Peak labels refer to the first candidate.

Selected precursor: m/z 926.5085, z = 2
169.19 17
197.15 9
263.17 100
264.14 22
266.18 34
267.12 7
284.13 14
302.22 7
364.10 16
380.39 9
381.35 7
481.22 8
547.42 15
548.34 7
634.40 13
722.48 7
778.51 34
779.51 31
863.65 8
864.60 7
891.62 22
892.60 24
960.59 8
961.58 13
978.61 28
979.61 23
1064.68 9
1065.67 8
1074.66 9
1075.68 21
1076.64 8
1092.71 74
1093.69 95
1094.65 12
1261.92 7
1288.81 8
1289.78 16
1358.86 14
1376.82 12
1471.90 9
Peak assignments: {"y2+ +PF": 263.17, "y3+ +T": 364.10, "y9+": 961.58, "y10+ +L": 1074.66, "b3+ +(tmt)-FGL": 547.42, "b4+ +S": 634.40, "b6+ +SG": 778.51, "b7+ +L": 891.62, "b8+ +S": 978.61, "b9+ +N": 1092.71, "b11+ +PV": 1288.81, "b8-H2O+": 960.59, "b9-NH3+": 1075.68, "b12-NH3+": 1358.86, "b13-NH3+": 1471.90, "a7+": 863.65, "a9+": 1064.68, "b3+ isotope": 548.34, "b9-NH3+ isotope": 1076.64}
Candidate peptides:
#1 (tmt)-FGLSSGLSNPVSLTPF (99%)
PTMs: a TMT 6/10/11-plex tag on the N-terminus | Theoretical neutral mass: 1850.9981 Da | Mass error: +2.3 ppm | Bonds covered: 9 of 15 | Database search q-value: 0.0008 | Organism: Homo sapiens | Observed mass: 1851.002 Da | Termini: one end was not made by the enzyme | Residues whose order the peaks leave open: F1-L3, S5-G6, P10-V11, S12-L13, P15-F16

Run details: The material is from Homo sapiens. Protein digestion was performed with trypsin. The instrument in this experiment was Orbitrap Fusion; ions were fragmented by HCD. MS2 resolution: low (0.5 m/z tolerance).